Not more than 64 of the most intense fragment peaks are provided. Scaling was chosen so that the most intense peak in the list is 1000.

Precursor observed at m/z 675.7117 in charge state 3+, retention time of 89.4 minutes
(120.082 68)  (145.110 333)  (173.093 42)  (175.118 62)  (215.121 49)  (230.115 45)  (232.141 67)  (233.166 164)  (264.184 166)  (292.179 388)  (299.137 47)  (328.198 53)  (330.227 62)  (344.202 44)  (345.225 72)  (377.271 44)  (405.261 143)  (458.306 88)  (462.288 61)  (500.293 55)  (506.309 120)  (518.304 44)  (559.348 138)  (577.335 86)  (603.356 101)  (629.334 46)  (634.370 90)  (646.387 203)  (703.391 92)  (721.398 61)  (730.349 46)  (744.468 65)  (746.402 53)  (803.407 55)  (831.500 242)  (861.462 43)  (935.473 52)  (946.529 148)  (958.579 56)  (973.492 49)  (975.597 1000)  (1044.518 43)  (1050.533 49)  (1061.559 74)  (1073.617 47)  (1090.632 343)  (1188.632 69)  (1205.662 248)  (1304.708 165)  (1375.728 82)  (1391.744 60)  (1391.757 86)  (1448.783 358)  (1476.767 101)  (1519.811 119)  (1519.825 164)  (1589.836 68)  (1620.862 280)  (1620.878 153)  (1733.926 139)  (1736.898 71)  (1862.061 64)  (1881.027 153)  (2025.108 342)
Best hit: (itraq4)-FITAGSVDDGK(itraq4)STLIGR - 0.99
Modified residues: an iTRAQ 4-plex tag on the N-terminus and an iTRAQ 4-plex tag on K11; Share of listed intensity explained: 72%; Cleavages seen: 15 of 16; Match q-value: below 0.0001; Order not shown by the fragments: G10-K11
Peak assignments: 120.08: imm F, 145.11: tag ion, 173.09: int. TA, 175.12: y1+, 230.12: int. TAG, 232.14: y2+, 264.18: a1+, 292.18: b1+, 328.20: y3-NH3+, 330.23: int. GK(itraq4), 345.23: y3+, 377.27: a2+, 405.26: b2+, 458.31: y4+, 506.31: b3+, 518.30: int. GK(itraq4)ST, 559.35: y5+, 577.34: b4+, 634.37: b5+, 646.39: y6+, 703.39: b6-H2O+, 721.40: b6+, 958.58: y8-NH3+, 975.60: y8+, 1050.53: b9+, 1073.62: y9-NH3+, 1090.63: y9+, 1188.63: y10-NH3+, 1205.66: y10+, 1304.71: y11+, 1391.76: y12+, 1448.78: y13+, 1519.83: y14+, 1620.86: y15+, 1733.93: y16+, 2025.11: precursor+

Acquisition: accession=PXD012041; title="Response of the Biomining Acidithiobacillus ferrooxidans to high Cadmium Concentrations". Source organism: Acidithiobacillus ferrooxidans ATCC 53993. The study asks how the biomining acidophile Acidithiobacillus ferrooxidans ATCC 53993 copes with high cadmium concentrations. Cells grown without cadmium, cells adapted to 100 mM CdSO4 and cells given a 60 min shock in 75 mM CdSO4 were compared by iTRAQ 4-plex quantitative proteomics. The three labelled samples were pooled into one mix, which was injected three times as technical replicates. Conditions of this sample: strain: ATCC 53993; material: cells; itraq mix: control (114), adapted to 100 mM CdSO4 (115), 60 min shock in 75 mM CdSO4 (116). Protease for the digest: trypsin. The mass spectrometer was TripleTOF 5600.